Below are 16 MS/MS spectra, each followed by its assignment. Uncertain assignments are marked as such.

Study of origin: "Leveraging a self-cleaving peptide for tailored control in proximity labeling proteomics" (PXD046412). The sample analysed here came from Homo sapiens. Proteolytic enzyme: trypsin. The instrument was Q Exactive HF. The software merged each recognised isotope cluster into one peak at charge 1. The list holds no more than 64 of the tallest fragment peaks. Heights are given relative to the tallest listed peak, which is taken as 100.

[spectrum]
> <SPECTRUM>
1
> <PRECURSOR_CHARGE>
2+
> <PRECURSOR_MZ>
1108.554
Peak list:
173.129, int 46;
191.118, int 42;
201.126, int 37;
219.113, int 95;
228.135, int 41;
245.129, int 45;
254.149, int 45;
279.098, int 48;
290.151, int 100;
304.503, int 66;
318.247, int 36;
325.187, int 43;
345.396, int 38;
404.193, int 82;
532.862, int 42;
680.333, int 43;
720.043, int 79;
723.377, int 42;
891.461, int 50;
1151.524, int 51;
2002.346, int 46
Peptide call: AFAASLLDYIGSQAQYLHTF - 60%
Annotated peaks: 290.151 -> b3; 219.113 -> b2; 404.193 -> y3; 680.333 -> y5; 191.118 -> a2

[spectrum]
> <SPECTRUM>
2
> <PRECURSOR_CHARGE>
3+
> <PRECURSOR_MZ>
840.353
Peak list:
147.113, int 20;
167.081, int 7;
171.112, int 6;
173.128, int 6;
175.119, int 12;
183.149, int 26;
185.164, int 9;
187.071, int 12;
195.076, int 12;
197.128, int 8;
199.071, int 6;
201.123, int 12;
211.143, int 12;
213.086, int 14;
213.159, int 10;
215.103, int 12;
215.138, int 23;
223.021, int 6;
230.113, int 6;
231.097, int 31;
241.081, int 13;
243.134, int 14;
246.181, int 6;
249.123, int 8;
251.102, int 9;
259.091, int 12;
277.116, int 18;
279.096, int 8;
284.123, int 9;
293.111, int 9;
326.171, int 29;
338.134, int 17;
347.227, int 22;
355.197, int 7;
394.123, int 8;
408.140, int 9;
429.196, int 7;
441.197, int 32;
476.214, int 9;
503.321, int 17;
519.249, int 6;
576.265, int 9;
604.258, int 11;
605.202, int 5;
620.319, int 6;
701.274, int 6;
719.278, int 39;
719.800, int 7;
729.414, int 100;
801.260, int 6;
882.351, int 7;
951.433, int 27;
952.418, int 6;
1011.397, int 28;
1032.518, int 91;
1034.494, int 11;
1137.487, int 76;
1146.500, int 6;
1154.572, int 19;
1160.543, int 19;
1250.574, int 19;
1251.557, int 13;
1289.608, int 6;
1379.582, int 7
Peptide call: EEPLDDYDYELGEC[+119.0041]PEGVTVK - 40%
Annotated peaks: 729.414 -> y7; 1137.487 -> y10; 441.197 -> int(PLDD); 231.097 -> a2; 326.171 -> int(PLD); 951.433 -> y8; 215.138 -> y4-17(2+); 347.227 -> y3; 147.113 -> y1; 1250.574 -> y11; 503.321 -> y5; 338.134 -> b3-18; 241.081 -> b2-18; 259.091 -> b2; 604.258 -> int(PLDDY); 476.214 -> y8(2+); 408.140 -> int(DYE); 284.123 -> int(PEG); 394.123 -> int(DDY); 429.196 -> int(ELGE); 246.181 -> y2

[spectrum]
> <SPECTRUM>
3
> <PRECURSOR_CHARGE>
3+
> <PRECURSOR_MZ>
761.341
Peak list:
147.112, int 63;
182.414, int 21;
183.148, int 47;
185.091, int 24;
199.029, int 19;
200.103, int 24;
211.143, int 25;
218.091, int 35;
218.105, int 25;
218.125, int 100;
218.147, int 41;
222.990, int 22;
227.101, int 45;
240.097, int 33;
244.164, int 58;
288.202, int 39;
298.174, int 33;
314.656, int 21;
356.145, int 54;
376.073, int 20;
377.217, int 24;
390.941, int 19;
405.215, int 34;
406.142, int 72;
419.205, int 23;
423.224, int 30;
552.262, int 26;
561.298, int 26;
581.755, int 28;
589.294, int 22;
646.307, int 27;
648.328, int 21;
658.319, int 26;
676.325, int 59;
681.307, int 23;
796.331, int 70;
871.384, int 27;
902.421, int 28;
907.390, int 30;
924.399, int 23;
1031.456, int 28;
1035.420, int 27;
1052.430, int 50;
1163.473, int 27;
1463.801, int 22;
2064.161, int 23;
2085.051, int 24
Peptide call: PLSSGFSPEEAQQQDEEFEK - 99%
Annotated peaks: 796.331 -> y6; 147.112 -> y1; 676.325 -> b7; 356.145 -> int(PEE); 183.148 -> a2; 405.215 -> y3-18; 298.174 -> b3; 423.224 -> y3; 581.755 -> y9-18(2+); 1031.456 -> b10; 902.421 -> b9; 1163.473 -> y9-17; 1035.420 -> y8-17; 561.298 -> a6; 552.262 -> y4; 658.319 -> b7-18; 211.143 -> b2; 924.399 -> y7; 681.307 -> y5; 589.294 -> b6; 648.328 -> a7

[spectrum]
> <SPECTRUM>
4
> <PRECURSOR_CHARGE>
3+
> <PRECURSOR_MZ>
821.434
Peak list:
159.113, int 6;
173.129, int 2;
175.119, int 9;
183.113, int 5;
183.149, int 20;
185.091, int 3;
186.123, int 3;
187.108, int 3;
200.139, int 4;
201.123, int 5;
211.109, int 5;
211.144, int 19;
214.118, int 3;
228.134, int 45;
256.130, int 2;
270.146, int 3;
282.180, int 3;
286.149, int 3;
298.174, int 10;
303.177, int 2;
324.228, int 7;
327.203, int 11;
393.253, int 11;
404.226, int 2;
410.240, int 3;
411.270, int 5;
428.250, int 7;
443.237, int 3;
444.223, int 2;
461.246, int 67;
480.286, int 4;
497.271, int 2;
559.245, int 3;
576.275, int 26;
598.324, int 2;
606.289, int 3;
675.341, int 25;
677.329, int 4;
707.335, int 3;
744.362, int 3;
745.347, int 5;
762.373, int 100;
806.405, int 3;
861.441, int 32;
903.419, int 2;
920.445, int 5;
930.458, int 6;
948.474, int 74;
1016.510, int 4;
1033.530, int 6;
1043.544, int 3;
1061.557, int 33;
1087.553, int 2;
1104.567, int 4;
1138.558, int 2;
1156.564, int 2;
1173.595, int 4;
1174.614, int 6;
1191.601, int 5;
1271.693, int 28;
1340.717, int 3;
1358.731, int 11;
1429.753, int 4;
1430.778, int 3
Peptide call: LNVTSTW[+3.9949]NLASPLLSVSVDGTQR - 90%
Annotated peaks: 762.373 -> y7; 948.474 -> y9; 461.246 -> y4; 228.134 -> b2; 1061.557 -> y10; 861.441 -> y8; 1271.693 -> y12; 576.275 -> y5; 675.341 -> y6; 183.149 -> int(PL-28); 211.144 -> int(PL); 327.203 -> b3; 1358.731 -> y13; 298.174 -> int(SPL); 175.119 -> y1; 428.250 -> b4; 324.228 -> int(PLL); 1033.530 -> b9; 930.458 -> y9-18; 159.113 -> int(SV-28); 183.113 -> int(VT-18); 920.445 -> b8; 201.123 -> int(VT); 745.347 -> y7-17; 211.109 -> b2-17; 1191.601 -> b11; 1429.753 -> y14; 200.139 -> a2; 1016.510 -> b9-17; 1173.595 -> b11-18; 1104.567 -> b10; 744.362 -> y7-18; 286.149 -> y2-17; 185.091 -> int(SP); 187.108 -> int(SV); 806.405 -> b7; 410.240 -> b4-18; 443.237 -> y4-18; 559.245 -> y5-17; 1340.717 -> y13-18; 1043.544 -> y10-18; 214.118 -> int(NV); 186.123 -> int(NV-28); 903.419 -> b8-17; 444.223 -> y4-17; 303.177 -> y2; 404.226 -> y3; 497.271 -> b5-18; 256.130 -> int(ASP); 598.324 -> b6-18; 173.129 -> int(VT-28)

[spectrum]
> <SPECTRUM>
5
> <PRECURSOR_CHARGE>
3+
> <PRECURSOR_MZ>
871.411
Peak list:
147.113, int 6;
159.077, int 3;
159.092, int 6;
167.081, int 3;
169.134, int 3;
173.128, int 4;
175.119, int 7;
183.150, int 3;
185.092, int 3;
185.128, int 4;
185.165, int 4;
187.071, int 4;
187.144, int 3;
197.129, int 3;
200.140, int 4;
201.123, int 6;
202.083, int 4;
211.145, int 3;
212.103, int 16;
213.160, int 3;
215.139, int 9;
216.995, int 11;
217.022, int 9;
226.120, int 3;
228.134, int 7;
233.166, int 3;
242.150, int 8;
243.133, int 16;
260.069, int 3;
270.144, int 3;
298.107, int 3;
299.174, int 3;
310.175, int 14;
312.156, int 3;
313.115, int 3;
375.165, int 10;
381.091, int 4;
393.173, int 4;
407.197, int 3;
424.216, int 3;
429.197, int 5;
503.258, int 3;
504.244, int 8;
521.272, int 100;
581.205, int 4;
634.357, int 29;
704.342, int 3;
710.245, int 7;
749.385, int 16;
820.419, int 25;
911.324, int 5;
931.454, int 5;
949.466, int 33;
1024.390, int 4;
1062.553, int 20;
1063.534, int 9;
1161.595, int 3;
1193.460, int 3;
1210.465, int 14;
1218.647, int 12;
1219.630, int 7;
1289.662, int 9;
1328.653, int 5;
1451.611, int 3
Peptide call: SAC[+119.0041]SLESNLEGLAGVLEADLPNYK - 85%
Annotated peaks: 521.272 -> y4; 949.466 -> y8; 634.357 -> y5; 820.419 -> y7; 1062.553 -> y9; 749.385 -> y6; 212.103 -> int(PN); 243.133 -> int(LE); 310.175 -> y2; 1210.465 -> b11; 1218.647 -> y11; 375.165 -> int(PNY); 1289.662 -> y12; 215.139 -> int(LE-28); 504.244 -> y4-17; 242.150 -> int(GLA); 228.134 -> int(NL); 710.245 -> b6; 147.113 -> y1; 201.123 -> int(SL); 931.454 -> y8-18; 911.324 -> b8; 429.197 -> int(LEAD); 381.091 -> b3; 581.205 -> b5; 1024.390 -> b9; 185.165 -> int(VL-28); 173.128 -> int(SL-28); 200.140 -> int(NL-28); 185.128 -> int(LA); 202.083 -> int(SN); 187.071 -> int(EG); 183.150 -> int(LP-28); 159.077 -> b2; 211.145 -> int(LP); 1193.460 -> b11-17; 1451.611 -> b14; 1161.595 -> y10; 424.216 -> y3; 407.197 -> y3-17; 503.258 -> y4-18; 299.174 -> int(GLAG); 213.160 -> int(VL)

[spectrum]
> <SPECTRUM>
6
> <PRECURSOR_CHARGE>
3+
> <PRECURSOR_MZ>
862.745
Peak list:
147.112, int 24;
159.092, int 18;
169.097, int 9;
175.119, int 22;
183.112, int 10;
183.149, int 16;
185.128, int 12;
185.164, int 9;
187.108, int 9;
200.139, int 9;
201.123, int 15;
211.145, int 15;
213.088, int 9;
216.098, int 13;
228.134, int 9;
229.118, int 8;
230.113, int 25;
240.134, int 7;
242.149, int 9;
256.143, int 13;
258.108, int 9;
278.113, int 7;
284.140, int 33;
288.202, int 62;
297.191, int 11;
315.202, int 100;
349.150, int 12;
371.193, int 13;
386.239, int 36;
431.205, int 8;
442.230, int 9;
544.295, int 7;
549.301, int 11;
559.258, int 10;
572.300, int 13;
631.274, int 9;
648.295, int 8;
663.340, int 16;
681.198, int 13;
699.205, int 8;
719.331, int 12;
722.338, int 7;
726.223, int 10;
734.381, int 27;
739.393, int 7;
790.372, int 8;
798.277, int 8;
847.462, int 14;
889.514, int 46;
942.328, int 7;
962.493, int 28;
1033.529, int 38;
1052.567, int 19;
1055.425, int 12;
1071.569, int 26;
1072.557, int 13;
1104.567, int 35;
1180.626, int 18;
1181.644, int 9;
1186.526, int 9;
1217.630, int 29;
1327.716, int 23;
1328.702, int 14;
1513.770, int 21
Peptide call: EEC[+119.0041]FAVGSLSQVIAADLANYAPAK - 80%
Annotated peaks: 315.202 -> y3; 1033.529 -> y10; 386.239 -> y4; 1104.567 -> y11; 962.493 -> y9; 734.381 -> y7; 147.112 -> y1; 663.340 -> y6; 201.123 -> y2-17; 847.462 -> y8; 681.198 -> b5-18; 371.193 -> int(IAAD); 349.150 -> int(ANY); 1055.425 -> b9; 297.191 -> y3-18; 549.301 -> y5; 228.134 -> int(AVG); 200.139 -> y2-18; 258.108 -> int(AAD); 798.277 -> b6; 699.205 -> b5; 942.328 -> b8; 240.134 -> int(APA)

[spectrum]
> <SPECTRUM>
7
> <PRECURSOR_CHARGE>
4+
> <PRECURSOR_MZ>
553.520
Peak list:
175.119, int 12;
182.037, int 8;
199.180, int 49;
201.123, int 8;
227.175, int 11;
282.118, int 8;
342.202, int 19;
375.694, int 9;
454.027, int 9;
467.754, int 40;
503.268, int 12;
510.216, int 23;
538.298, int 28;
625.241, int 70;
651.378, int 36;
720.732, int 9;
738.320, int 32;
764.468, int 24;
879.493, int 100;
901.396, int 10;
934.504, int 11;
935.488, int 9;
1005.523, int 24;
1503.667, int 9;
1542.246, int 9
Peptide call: AAPLDSIHSLAAYYIDC[+119.0041]IR - 40%
Annotated peaks: 625.241 -> y4; 738.320 -> y5; 1005.523 -> b10; 510.216 -> y3; 175.119 -> y1; 503.268 -> b10(2+); 901.396 -> y6

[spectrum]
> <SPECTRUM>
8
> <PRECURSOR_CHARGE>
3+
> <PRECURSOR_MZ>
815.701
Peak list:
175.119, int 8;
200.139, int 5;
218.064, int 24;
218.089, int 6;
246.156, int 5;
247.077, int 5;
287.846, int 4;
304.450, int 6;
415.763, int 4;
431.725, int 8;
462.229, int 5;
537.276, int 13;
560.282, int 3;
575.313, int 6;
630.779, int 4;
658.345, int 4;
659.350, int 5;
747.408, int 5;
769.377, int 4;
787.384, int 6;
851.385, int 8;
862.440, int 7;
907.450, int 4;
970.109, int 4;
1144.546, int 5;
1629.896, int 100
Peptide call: PARPDPIDMDEDELEM[+15.9949]LSEAR - 80%; alternatively PARPDPIDM[+15.9949]DEDELEMLSEAR - 10%
Positional isomers that this scan does not fully resolve.
Annotated peaks for the leading candidate: 537.276 -> b5; 431.725 -> b8(2+); 851.385 -> y7; 175.119 -> y1; 862.440 -> b8; 575.313 -> y5; 747.408 -> b7; 1144.546 -> y10-64; 462.229 -> y4; 246.156 -> y2

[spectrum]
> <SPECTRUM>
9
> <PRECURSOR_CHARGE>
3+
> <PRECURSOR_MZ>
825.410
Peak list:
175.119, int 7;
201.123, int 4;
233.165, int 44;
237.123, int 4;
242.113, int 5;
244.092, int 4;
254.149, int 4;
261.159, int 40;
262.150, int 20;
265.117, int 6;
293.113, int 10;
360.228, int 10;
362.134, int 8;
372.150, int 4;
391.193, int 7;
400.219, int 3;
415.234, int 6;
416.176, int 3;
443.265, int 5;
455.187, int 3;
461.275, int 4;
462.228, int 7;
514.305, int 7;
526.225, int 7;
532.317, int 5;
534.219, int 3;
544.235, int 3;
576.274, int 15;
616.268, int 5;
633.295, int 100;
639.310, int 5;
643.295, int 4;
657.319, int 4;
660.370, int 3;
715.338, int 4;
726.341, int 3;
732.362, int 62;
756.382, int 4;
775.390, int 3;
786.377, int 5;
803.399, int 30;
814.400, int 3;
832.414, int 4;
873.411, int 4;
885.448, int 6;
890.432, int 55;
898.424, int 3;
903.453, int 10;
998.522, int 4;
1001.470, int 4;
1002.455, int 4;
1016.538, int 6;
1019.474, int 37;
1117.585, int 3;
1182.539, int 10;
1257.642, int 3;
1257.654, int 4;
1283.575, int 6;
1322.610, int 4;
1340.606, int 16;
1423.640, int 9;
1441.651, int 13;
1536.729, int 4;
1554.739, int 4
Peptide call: EDPMGWQSLLAQTVANRNSEAR via the M+1 peak - 30%
Annotated peaks: 732.362 -> y6; 576.274 -> y5; 175.119 -> y1; 462.228 -> y4; 1016.538 -> y9; 715.338 -> y6-17; 998.522 -> y9-18; 1117.585 -> y10

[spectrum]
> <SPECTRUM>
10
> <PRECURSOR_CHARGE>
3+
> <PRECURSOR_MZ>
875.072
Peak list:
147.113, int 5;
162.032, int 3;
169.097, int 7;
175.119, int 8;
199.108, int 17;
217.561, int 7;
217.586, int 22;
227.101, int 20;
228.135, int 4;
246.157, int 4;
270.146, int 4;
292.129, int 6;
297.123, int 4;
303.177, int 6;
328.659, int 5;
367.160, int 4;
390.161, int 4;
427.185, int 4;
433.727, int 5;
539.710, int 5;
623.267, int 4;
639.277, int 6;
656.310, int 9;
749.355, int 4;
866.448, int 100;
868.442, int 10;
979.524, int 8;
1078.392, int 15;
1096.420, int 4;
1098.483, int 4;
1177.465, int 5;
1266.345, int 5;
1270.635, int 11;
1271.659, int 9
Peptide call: SAPEYEDETMTVYQIPIHSEQR - 90%
Specificity: one end was not made by the enzyme
Annotated peaks: 866.448 -> y7; 227.101 -> int(PE); 199.108 -> int(PE-28); 656.310 -> y5; 175.119 -> y1; 979.524 -> y8; 169.097 -> int(AP); 292.129 -> int(YQ); 303.177 -> y2; 639.277 -> y5-17; 433.727 -> y7(2+); 328.659 -> y5(2+); 367.160 -> b4-18; 228.135 -> a3

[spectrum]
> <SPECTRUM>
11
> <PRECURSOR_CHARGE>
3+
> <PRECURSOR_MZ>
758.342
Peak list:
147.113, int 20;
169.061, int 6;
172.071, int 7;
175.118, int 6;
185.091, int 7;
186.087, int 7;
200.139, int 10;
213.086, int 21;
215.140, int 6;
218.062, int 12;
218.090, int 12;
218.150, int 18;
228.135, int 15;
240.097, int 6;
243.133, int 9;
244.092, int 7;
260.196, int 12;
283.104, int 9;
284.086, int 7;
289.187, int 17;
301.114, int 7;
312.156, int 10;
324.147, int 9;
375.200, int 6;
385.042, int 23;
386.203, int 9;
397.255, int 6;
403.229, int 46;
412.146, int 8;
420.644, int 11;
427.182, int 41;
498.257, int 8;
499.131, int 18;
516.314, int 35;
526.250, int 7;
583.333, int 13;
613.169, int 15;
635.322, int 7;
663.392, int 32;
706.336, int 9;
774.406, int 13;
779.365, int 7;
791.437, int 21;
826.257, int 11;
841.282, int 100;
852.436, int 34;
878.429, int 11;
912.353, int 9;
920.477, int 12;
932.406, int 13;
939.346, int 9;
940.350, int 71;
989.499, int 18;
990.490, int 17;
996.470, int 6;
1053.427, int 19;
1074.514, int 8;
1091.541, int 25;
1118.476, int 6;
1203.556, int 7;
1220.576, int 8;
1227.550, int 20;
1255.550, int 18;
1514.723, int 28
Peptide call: LEQIYEC[+57.0215]TDTEDVC[+57.0215]IVER via the M+1 peak - 50%
Annotated peaks: 403.229 -> y3; 516.314 -> y4; 386.203 -> y3-17; 243.133 -> b2; 175.118 -> y1; 215.140 -> a2

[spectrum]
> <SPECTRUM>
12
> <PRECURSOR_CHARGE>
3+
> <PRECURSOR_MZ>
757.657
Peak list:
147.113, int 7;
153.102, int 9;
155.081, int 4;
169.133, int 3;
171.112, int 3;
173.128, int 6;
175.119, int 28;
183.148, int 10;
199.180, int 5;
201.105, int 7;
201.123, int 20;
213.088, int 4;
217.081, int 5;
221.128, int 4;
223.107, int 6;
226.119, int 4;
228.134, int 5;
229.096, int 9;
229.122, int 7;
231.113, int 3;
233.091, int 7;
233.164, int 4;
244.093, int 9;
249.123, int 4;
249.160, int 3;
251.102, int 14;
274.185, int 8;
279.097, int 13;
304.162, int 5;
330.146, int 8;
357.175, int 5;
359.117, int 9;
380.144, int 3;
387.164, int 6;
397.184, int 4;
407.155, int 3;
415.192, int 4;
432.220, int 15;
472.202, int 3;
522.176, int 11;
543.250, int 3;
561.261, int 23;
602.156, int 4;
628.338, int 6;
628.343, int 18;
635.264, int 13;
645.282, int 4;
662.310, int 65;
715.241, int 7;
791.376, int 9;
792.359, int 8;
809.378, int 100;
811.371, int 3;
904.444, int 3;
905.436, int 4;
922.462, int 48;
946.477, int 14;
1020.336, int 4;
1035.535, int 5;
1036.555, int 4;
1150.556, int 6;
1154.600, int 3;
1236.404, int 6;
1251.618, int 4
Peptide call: YDQDLC[+119.0041]YTDILFTEQER - 85%
Annotated peaks: 809.378 -> y6; 662.310 -> y5; 922.462 -> y7; 175.119 -> y1; 561.261 -> y4; 432.220 -> y3; 251.102 -> a2; 279.097 -> b2; 635.264 -> b5; 522.176 -> b4; 244.093 -> int(DQ); 791.376 -> y6-18; 359.117 -> int(DQD); 792.359 -> y6-17; 1150.556 -> y9; 1236.404 -> b9; 217.081 -> int(TD); 1035.535 -> y8; 304.162 -> y2; 357.175 -> int(QDL); 221.128 -> int(FT-28); 645.282 -> y5-17; 602.156 -> int(C[+119.0041]YTD); 1020.336 -> b7; 415.192 -> y3-17; 1251.618 -> y10; 249.123 -> int(FT); 905.436 -> y7-17; 380.144 -> int(YTD); 407.155 -> b3; 231.113 -> int(FT-18); 904.444 -> y7-18; 543.250 -> y4-18; 472.202 -> int(DQDL)

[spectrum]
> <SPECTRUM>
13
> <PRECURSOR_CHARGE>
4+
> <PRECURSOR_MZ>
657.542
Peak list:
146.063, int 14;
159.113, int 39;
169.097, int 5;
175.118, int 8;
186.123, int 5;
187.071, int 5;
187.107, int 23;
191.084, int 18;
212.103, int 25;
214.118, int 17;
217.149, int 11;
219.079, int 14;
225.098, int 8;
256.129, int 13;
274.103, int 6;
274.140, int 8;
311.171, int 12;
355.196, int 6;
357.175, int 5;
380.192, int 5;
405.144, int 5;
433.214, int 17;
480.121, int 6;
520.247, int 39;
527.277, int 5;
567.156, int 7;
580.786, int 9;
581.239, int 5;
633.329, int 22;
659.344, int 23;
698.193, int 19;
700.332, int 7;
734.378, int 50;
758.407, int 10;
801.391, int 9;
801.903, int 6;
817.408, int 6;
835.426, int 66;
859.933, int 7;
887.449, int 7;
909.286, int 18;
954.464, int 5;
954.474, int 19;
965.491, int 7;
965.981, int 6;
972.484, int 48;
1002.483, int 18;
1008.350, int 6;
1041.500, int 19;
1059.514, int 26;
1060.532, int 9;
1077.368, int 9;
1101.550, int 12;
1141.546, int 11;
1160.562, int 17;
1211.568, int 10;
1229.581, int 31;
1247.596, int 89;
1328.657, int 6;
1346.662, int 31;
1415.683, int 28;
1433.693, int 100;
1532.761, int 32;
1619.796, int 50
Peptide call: MSGEC[+119.0041]APNVSVSVSTSHTTISGGGSR - 85%
Annotated peaks: 1433.693 -> y15; 1247.596 -> y13; 835.426 -> y9; 734.378 -> y8; 1619.796 -> y17; 972.484 -> y10; 159.113 -> int(VS-28); 520.247 -> y6; 1532.761 -> y16; 1346.662 -> y14; 1229.581 -> y13-18; 1415.683 -> y15-18; 1059.514 -> y11; 212.103 -> int(PN); 187.107 -> int(VS); 633.329 -> y7; 954.474 -> y10-18; 1041.500 -> y11-18; 698.193 -> b6; 191.084 -> a2; 909.286 -> b8; 214.118 -> int(NV); 433.214 -> y5; 1160.562 -> y12; 219.079 -> b2; 256.129 -> int(SVS-18); 311.171 -> int(PNV); 801.391 -> y17-18(2+); 580.786 -> y12(2+); 1077.368 -> b10-18; 175.118 -> y1; 225.098 -> int(SH); 274.140 -> int(SVS); 859.933 -> y18(2+); 965.491 -> y20(2+); 274.103 -> int(SGE); 1328.657 -> y14-18; 817.408 -> y9-18; 480.121 -> int(GEC[+119.0041]A); 1008.350 -> b9; 187.071 -> int(GE); 169.097 -> int(AP); 186.123 -> int(NV-28); 405.144 -> b4

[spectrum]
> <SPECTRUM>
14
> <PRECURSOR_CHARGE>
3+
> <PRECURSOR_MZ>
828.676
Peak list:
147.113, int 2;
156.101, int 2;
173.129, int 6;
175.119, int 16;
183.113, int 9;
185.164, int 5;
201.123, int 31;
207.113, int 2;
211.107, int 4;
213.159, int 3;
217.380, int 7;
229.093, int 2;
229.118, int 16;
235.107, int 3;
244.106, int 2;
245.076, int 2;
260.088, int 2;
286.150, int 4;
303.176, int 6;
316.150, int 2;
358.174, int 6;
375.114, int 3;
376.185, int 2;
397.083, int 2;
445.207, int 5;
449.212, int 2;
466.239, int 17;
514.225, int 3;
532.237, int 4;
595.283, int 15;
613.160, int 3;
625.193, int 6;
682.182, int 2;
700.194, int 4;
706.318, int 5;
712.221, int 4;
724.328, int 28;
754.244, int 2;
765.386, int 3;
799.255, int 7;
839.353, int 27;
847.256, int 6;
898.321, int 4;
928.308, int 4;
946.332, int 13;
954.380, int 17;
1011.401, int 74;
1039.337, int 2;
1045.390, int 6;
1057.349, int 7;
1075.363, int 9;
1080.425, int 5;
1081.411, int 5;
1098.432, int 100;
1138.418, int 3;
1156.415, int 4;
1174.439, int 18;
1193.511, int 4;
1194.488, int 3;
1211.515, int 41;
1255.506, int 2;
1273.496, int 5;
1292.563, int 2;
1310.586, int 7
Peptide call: EVFSSC[+119.0041]SSEVVLSGDDEEYQR - 90%
Annotated peaks: 1098.432 -> y9; 1011.401 -> y8; 1211.515 -> y10; 201.123 -> a2; 724.328 -> y5; 839.353 -> y6; 1174.439 -> b10; 954.380 -> y7; 466.239 -> y3; 229.118 -> b2; 175.119 -> y1; 595.283 -> y4; 946.332 -> b8; 1075.363 -> b9; 1310.586 -> y11; 1057.349 -> b9-18; 303.176 -> y2; 358.174 -> b3-18; 445.207 -> b4-18; 1081.411 -> y9-17; 1273.496 -> b11; 706.318 -> y5-18; 1080.425 -> y9-18; 185.164 -> int(VL-28); 211.107 -> b2-18; 928.308 -> b8-18; 1156.415 -> b10-18; 286.150 -> y2-17; 1193.511 -> y10-18; 532.237 -> b5-18; 213.159 -> int(VL); 375.114 -> int(SGDD); 235.107 -> int(FS); 1194.488 -> y10-17; 1292.563 -> y11-18; 245.076 -> int(DE); 449.212 -> y3-17; 260.088 -> int(SGD); 207.113 -> int(FS-28); 397.083 -> int(SSC[+119.0041]); 1255.506 -> b11-18; 376.185 -> b3; 316.150 -> int(SEV)

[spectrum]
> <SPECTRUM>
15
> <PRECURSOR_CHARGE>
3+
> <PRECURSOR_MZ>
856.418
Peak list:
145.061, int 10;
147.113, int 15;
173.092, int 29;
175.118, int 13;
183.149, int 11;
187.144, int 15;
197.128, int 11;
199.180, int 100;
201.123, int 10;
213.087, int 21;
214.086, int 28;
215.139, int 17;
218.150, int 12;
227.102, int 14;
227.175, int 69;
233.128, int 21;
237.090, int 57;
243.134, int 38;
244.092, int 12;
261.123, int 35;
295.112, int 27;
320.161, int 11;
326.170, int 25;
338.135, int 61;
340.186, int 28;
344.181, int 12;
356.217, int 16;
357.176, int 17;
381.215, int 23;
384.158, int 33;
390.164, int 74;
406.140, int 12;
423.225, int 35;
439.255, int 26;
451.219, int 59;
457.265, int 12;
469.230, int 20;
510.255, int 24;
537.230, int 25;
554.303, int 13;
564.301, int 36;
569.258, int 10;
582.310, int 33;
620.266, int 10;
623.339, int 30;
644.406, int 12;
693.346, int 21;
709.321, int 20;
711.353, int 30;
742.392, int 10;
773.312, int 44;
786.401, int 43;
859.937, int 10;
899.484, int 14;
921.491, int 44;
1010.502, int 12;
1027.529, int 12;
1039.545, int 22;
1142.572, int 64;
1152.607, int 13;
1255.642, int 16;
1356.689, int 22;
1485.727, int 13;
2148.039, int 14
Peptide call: ATRPEELLELLGGSHDLDSNQAAM - 30%
Annotated peaks: 173.092 -> b2; 1039.545 -> b9; 2148.039 -> b20; 1152.607 -> b10; 859.937 -> b16(2+)

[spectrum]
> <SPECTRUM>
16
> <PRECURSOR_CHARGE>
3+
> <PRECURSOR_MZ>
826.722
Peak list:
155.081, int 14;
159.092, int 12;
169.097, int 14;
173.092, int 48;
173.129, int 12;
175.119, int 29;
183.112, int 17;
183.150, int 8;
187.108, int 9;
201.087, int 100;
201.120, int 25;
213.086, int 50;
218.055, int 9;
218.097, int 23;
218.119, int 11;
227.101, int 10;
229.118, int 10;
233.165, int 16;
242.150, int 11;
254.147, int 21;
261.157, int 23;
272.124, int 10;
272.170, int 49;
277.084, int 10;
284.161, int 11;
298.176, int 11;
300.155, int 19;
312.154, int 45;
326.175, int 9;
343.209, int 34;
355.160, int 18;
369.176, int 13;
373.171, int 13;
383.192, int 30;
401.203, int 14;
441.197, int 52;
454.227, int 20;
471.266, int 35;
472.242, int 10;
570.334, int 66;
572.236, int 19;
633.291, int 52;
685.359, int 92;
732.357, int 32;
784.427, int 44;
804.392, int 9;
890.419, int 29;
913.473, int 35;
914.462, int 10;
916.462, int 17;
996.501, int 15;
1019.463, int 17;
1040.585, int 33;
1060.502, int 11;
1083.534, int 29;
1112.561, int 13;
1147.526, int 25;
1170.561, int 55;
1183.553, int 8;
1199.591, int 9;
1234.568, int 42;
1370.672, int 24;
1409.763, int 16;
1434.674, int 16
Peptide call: AEVTAPDVEMSLSSM[+15.9949]EVDVQAPR via the M+1 peak - 99%
Annotated peaks: 201.087 -> b2; 685.359 -> y6; 570.334 -> y5; 441.197 -> int(PDVE); 213.086 -> int(PD); 272.170 -> y2; 173.092 -> a2; 312.154 -> int(PDV); 784.427 -> y7; 1234.568 -> y11; 913.473 -> y8; 471.266 -> y4; 343.209 -> y3; 383.192 -> b4-18; 175.119 -> y1; 1083.534 -> y10-64; 1147.526 -> y10; 454.227 -> b5-18; 300.155 -> b3; 572.236 -> int(PDVEM); 1434.674 -> y13; 996.501 -> y9-64; 169.097 -> int(AP); 401.203 -> b4; 1060.502 -> y9; 229.118 -> int(EV); 472.242 -> b5; 277.084 -> int(M[+15.9949]E)